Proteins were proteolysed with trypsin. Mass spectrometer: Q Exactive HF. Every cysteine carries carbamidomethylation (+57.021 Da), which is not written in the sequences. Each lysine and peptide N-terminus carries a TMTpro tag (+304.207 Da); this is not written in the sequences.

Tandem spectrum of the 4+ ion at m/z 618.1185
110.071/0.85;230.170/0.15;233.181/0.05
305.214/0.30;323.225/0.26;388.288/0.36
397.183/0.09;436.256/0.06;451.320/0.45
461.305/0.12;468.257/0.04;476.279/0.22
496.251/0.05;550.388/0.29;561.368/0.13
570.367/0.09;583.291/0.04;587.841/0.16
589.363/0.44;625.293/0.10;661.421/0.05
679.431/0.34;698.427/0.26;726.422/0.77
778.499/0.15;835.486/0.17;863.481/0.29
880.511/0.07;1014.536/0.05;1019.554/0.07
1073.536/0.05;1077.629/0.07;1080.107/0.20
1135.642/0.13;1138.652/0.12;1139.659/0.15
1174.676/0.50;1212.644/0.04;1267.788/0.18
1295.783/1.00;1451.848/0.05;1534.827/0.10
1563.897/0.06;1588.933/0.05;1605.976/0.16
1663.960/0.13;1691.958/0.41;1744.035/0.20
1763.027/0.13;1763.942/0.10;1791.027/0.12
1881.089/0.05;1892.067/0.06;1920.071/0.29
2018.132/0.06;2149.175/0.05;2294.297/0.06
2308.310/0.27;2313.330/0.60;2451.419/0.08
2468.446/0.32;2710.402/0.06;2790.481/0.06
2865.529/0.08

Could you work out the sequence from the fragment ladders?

The precursor m/z of 618.1185 at charge 4+ translates to a neutral mass of 2468.445 Da.

y ladder, read from the C-terminal end, beginning with water plus a proton (19.018):
y1 451.320: +432.302 = K(+304.21)
y2 550.388: +99.068 = V
y3 679.431: +129.043 = E
y4 778.499: +99.068 = V
y? 1077.629: +299.130 = unidentified residues
y? 1174.676: +97.047 = P
y? 1744.035: +569.359 = possibly H + K(+304.21) (order not shown)
y? 1881.089: +137.054 = H
Delta mass, final y ion to intact peptide (MH+): 588.36 = possibly Q + R, after taking off the terminal +304.21 (order not shown)

b ions, from the N-terminus, starting at a proton (1.007):
b2 476.279: +475.272 = possibly G + N, after taking off the terminal +304.21 (order not shown)
b3 589.363: +113.084 = L/I
b4 726.422: +137.059 = H
b5 863.481: +137.059 = H
b6 1295.783: +432.302 = K(+304.21)
b? 1563.897: +268.114 = possibly H + M (order not shown)
b? 1691.958: +128.061 = Q
b? 1791.027: +99.069 = V
b? 1920.071: +129.044 = E
Gap from the last b ion to MH+ - H2O: 531.37 = possibly K(+304.21) + V (order not shown)

Across the two ladders, b 1563.897 to the complement of y 1077.629: 171.07 = possibly G + N (order not shown)

What the steps support is [475.272 Da]LHHKP[171.07 Da]QVEVK; they leave the rest open. L stands for leucine or isoleucine, which have the same mass.

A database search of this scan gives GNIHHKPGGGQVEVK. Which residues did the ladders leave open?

475.272 Da is [TMTpro]-GN, whose residues add up to 475.272.
171.07 Da is GGG, whose residues add up to 171.064.
The whole peptide comes to 2468.443 Da, against 2468.445 measured.

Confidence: 99%
Marked peaks: immonium H (110.071), cleaved tag (305.214), internal PGGGQ (397.183), y1 (451.320), b2 (476.279), internal PGGGQV (496.251), y2 (550.388), a3 (561.368), internal HK (570.367), y9 2+ (587.841), b3 (589.363), y3-H2O (661.421), y3 (679.431), a4 (698.427), b4 (726.422), y4 (778.499), a5 (835.486), b5 (863.481), y8 (1077.629), y9 (1174.676), a6 (1267.788), b6 (1295.783), b10 (1563.897), a11 (1663.960), b11 (1691.958), y11 (1744.035), a12 (1763.027), b12 (1791.027), y12 (1881.089), a13 (1892.067), b13 (1920.071)